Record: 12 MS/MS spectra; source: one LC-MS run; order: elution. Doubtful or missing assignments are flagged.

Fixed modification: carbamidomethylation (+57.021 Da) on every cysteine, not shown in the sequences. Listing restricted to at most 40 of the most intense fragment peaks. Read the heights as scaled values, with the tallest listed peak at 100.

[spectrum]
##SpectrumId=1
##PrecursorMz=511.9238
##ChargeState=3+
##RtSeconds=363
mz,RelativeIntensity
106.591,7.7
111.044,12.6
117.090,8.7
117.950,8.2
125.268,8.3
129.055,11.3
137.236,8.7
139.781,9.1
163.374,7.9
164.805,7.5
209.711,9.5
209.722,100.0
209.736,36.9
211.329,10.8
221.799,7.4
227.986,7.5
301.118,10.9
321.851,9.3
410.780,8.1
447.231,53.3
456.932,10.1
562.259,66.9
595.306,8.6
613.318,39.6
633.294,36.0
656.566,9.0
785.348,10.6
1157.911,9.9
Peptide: no confident match

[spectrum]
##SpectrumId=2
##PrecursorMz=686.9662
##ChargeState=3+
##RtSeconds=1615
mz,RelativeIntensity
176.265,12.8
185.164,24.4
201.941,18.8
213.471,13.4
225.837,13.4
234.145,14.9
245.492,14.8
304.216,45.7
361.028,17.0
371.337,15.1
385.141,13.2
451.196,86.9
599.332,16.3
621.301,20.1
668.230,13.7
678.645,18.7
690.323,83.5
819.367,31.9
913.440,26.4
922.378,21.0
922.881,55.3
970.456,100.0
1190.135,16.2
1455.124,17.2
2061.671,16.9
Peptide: not identified

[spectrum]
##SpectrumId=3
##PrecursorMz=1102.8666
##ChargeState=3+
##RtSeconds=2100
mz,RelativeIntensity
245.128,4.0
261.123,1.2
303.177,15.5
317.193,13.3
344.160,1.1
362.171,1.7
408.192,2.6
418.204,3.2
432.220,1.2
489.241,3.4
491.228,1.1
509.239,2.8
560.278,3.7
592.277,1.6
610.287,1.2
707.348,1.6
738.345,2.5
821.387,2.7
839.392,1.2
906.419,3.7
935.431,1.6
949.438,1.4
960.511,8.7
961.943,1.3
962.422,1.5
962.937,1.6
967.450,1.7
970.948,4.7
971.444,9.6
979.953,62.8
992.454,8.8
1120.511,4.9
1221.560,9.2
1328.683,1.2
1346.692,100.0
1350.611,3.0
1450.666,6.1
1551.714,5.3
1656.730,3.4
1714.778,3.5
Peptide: no confident match

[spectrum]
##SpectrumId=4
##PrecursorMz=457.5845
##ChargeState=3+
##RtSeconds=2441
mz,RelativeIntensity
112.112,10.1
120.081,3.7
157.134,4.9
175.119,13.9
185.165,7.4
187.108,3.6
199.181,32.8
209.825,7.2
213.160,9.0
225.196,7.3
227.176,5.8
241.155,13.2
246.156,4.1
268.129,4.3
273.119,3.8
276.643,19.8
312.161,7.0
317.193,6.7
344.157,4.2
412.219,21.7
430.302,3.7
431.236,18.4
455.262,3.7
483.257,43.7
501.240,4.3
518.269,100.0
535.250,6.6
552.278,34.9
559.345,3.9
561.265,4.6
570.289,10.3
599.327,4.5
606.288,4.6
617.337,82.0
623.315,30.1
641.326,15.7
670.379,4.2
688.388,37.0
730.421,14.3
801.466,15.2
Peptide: unidentified

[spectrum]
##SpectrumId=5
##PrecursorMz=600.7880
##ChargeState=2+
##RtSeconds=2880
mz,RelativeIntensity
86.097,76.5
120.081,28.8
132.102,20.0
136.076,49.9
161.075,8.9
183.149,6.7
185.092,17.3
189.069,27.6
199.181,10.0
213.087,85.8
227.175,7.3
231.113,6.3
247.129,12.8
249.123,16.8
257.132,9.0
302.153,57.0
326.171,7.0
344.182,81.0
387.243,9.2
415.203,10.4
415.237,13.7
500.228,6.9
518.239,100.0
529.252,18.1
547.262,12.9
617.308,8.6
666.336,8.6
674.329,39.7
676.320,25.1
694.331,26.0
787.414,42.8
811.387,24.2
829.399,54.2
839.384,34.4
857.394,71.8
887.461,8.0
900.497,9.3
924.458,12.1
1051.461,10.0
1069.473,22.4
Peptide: unidentified
Several fragments fit a peptide of similar m/z: GMLILGVPGCGK (2+), giving 189.07 = b2; 302.15 = b3; 415.24 = b4; 518.24 = y5; 617.31 = y6; 674.33 = y7; 787.41 = y8; 900.50 = y9

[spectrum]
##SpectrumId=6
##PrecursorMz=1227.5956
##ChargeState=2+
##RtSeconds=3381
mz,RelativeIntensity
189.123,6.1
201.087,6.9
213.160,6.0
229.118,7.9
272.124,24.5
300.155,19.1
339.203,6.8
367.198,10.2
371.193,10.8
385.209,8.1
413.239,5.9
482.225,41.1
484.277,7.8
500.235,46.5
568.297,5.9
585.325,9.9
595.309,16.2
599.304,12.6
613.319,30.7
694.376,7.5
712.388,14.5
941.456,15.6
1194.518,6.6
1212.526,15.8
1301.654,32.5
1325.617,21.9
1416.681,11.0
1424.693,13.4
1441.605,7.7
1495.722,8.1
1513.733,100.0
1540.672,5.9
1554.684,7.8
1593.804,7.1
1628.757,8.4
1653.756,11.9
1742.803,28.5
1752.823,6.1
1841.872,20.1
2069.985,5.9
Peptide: no confident match

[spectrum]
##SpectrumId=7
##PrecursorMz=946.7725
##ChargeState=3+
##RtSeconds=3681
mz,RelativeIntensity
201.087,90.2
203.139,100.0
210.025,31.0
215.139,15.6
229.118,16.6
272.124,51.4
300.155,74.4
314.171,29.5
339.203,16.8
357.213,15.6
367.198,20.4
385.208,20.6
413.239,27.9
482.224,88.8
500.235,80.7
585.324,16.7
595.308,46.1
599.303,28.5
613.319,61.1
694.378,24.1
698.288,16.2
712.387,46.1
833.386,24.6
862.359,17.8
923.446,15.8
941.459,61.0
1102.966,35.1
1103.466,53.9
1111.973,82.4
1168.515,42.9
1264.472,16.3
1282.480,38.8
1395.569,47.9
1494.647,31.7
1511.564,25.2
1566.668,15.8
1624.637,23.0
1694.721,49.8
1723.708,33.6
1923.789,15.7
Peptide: unidentified

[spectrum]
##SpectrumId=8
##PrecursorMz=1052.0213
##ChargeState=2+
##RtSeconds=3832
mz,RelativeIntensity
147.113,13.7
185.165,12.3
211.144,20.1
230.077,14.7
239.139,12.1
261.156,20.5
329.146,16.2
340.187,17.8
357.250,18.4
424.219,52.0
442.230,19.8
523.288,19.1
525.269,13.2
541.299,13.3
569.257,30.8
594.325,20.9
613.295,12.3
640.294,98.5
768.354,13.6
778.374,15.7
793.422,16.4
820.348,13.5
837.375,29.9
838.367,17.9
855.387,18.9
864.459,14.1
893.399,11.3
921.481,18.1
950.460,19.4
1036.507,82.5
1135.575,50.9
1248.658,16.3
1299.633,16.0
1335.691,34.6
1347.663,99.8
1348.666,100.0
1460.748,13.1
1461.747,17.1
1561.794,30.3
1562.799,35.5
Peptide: HHHEVASGGQNELGIKFDK
Estimated probability: 50%
Competing matches: other (prob. 50%)
Matched peaks: 147.11 = y1; 523.29 = y9-18^2; 640.29 = b5; 837.38 = b8-18; 855.39 = b8; 1248.66 = y11

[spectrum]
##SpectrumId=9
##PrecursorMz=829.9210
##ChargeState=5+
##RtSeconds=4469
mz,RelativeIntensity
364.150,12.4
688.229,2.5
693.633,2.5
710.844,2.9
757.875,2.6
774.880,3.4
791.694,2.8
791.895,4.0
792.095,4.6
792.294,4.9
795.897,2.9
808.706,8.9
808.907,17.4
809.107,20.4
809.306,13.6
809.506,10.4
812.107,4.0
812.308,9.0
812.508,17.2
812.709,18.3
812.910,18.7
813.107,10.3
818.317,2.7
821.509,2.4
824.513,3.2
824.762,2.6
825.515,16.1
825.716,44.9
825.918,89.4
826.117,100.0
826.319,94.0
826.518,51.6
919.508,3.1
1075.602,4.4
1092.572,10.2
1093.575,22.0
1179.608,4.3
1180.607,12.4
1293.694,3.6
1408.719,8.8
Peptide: no confident match

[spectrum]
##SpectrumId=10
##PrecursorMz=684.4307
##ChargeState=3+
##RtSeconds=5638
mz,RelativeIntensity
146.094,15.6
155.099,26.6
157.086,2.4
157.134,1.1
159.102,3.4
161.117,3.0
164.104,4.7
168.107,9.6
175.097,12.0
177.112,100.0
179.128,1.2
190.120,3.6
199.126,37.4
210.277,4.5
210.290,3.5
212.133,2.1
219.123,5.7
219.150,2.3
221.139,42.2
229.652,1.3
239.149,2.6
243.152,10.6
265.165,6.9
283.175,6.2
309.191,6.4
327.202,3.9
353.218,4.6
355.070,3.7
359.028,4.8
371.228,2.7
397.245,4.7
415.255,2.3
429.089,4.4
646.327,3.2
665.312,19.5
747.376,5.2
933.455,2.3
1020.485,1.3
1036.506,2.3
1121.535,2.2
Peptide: not identified

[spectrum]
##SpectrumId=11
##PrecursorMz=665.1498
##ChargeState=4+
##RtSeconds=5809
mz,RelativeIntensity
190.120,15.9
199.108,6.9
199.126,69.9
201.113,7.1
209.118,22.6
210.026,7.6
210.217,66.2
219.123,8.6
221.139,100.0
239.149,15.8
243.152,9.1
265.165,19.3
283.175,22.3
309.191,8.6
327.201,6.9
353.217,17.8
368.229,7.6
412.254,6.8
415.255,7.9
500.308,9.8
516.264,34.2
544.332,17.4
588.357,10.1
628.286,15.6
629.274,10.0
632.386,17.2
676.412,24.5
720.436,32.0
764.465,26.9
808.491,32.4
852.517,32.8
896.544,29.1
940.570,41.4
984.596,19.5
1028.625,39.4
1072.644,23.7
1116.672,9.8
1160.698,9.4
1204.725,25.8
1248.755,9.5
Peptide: unidentified

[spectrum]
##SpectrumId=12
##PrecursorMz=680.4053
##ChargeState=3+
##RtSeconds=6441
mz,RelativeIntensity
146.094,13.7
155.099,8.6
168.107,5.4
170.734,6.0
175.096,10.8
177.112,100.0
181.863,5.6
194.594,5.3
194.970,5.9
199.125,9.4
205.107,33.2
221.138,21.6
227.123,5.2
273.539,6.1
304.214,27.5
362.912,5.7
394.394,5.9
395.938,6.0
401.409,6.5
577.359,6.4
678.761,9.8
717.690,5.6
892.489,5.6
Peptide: unidentified

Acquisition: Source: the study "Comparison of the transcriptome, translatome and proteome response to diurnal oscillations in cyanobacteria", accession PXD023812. The sample was obtained from Synechocystis sp. PCC 6803 substr. GT-I. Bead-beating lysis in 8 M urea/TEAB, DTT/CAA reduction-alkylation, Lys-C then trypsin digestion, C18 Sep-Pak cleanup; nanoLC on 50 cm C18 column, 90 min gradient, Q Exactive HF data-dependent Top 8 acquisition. Sample details: strain: PCC 6803 substrain GT-I; material: cells; medium: BG-11; setting: turbidostat photobioreactor, artificial day-night light regime, 7% CO2. Digestion: trypsin. How were the spectra acquired? On Q Exactive HF, using HCD.